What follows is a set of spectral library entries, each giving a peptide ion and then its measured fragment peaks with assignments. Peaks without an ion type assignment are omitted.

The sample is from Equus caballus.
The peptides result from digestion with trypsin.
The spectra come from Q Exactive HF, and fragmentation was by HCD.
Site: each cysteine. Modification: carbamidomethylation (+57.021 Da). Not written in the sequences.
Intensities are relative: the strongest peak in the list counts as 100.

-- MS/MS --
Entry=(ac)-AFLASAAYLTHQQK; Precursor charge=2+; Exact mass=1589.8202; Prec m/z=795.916
Peak m/z   Intensity  Ion
101.071    2          imm Q
110.071    5          imm H
120.081    67         imm F
129.102    8          y1-H2O
130.086    3          y1-NH3
136.075    6          imm Y
147.112    6          y1
157.134    2          internal LA-CO
159.076    5          internal AS
185.128    2          internal LA
212.103    5          internal ASA-H2O
230.112    4          internal ASA
233.128    2          a2
233.165    7          internal FL-CO
239.115    4          internal TH
257.161    3          y2-H2O
258.143    5          y2-NH3
261.123    100        b2
261.157    5          internal FL
266.124    7          internal HQ
275.171    4          y2
332.197    3          internal FLA
346.212    20         a3
367.172    3          internal THQ
374.207    84         b3
385.218    8          y3-H2O
386.202    8          y3-NH3
393.178    2          internal SAAY
394.181    3          internal HQQ
403.229    7          y3
445.244    32         b4
480.257    3          internal LTHQ
514.265    17         b5-H2O
522.281    3          y4-H2O
523.266    2          y4-NH3
530.282    2          y9^2
532.277    7          b5
540.288    24         y4
573.800    4          y10^2
585.301    18         b6-H2O
603.316    6          b6
609.316    4          y11^2
641.335    26         y5
665.860    3          y12^2
674.350    7          b7
714.355    5          b13-NH3^2
754.421    16         y6
787.411    3          precursor-NH3^2
917.481    25         y7
971.502    3          y8-NH3
988.518    31         y8
1059.558   19         y9
1128.583   2          y10-H2O
1129.568   4          y10-NH3
1146.589   39         y10
1199.617   5          y11-H2O
1217.626   35         y11
1330.721   6          y12
Certainty: 99%

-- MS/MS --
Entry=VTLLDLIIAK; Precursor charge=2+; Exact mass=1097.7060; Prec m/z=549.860
Peak m/z   Intensity  Ion
129.102    37         y1-H2O
130.086    16         y1-NH3
147.113    29         y1
173.129    94         a2
183.113    49         b2-H2O
200.139    8          y2-H2O
201.123    69         b2
218.150    37         y2
296.197    51         b3-H2O
314.207    10         b3
331.234    61         y3
342.202    91         internal LLD
427.290    22         b4
443.251    8          internal TLLD
444.318    18         y4
455.286    82         internal LLDL
540.377    11         y5-NH3
557.402    26         y5
672.430    70         y6
785.512    100        y7
898.593    58         y8
999.637    24         y9
Certainty: 99%

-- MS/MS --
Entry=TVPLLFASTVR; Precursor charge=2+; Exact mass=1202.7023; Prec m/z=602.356
Peak m/z   Intensity  Ion
120.081    47         imm F
158.092    10         y1-NH3
173.128    20         a2
175.119    31         y1
183.113    9          b2-H2O
201.123    100        b2
533.299    8          y5
680.368    17         y6
793.457    21         y7
889.530    13         y8-NH3
906.537    5          y8
1003.602   12         y9
Certainty: 99%

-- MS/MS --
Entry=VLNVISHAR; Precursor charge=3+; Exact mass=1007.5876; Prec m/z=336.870
Peak m/z   Intensity  Ion
110.071    24         imm H
112.087    12         imm R-NH3
157.108    6          y1-H2O
158.092    6          y1-NH3
175.119    76         y1
185.165    60         a2
213.160    10         b2
235.627    5          y4^2
246.157    10         y2
292.169    7          y5^2
309.193    5          b3-H2O
327.203    19         b3
341.705    5          y6^2
366.188    6          y3-NH3
383.213    10         y3
390.213    5          y7-NH3^2
452.235    4          y4-H2O
453.222    7          y4-NH3
470.247    87         y4
565.317    6          y5-H2O
566.306    10         y5-NH3
583.332    100        y5
682.399    26         y6
796.441    9          y7
Certainty: 99%

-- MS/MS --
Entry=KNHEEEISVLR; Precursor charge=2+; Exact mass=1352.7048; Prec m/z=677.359
Peak m/z   Intensity  Ion
110.071    28         imm H
158.092    6          y1-NH3
175.119    38         y1
224.115    5          internal NH-CO
226.118    19         b2-NH3
239.115    6          internal HE-CO
243.146    14         b2
249.098    4          internal HE-H2O
252.109    22         internal NH
267.109    16         internal HE
271.176    8          y2-NH3
288.204    7          y2
352.210    5          a3
362.194    14         b3-H2O
363.178    11         b3-NH3
380.203    13         b3
381.153    7          internal NHE
387.273    4          y3
474.306    23         y4
492.218    8          b4-NH3
509.244    10         b4
525.198    4          internal HEEE
547.281    6          y9-H2O^2
556.290    97         y9^2
587.390    26         y5
604.798    19         y10-NH3^2
613.312    44         y10^2
638.287    9          b5
668.355    18         precursor-H2O^2
668.846    100        precursor-NH3^2
716.431    27         y6
767.341    5          b6
827.463    6          y7-H2O
845.473    84         y7
863.403    4          b7-NH3
880.427    12         b7
956.506    11         y8-H2O
974.514    92         y8
1049.508   4          b9-NH3
1066.527   4          b9
1111.573   63         y9
1208.596   4          y10-NH3
1225.612   21         y10
Certainty: 99%